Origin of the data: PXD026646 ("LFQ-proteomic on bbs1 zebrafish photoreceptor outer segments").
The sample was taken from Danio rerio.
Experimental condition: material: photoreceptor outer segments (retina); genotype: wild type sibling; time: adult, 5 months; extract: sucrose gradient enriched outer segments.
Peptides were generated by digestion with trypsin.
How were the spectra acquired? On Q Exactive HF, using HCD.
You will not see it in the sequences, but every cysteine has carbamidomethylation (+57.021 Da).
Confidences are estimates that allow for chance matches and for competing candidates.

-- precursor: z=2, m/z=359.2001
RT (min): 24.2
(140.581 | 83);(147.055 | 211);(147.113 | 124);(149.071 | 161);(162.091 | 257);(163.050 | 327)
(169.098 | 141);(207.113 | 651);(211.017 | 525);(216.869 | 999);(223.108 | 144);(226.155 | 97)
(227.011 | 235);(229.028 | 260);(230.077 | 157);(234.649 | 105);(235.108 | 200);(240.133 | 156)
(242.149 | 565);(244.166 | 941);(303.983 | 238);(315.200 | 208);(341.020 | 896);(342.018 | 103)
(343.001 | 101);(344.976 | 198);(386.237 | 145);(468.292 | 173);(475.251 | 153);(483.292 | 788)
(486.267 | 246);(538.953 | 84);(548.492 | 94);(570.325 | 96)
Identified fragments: 147.113 y1 +K, 244.166 y2 +P, 315.200 y3 +A, 483.292 y5 +AP, 242.149 y5^2, 570.325 y6 +S, 235.108 b2 +FS, 226.155 y2-H2O, 207.113 a2, 240.133 int(APA)
Proposed peptide: FSAPAPK
Reliability: 0.90
Runners-up: FSPAAPK 0.10
Two adjacent residues could be the other way round.
Mods: none; Chemical formula: C34H52N8O9; Calculated mass: 716.3857 Da; Backbone bonds with an ion: 5 of 6; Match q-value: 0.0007; From protein: Origin recognition complex subunit 1 (orc1, F1QLF9); Protein positions: 656-662; Neutral mass: 716.386 Da; Stretches of unproven order: A3-P4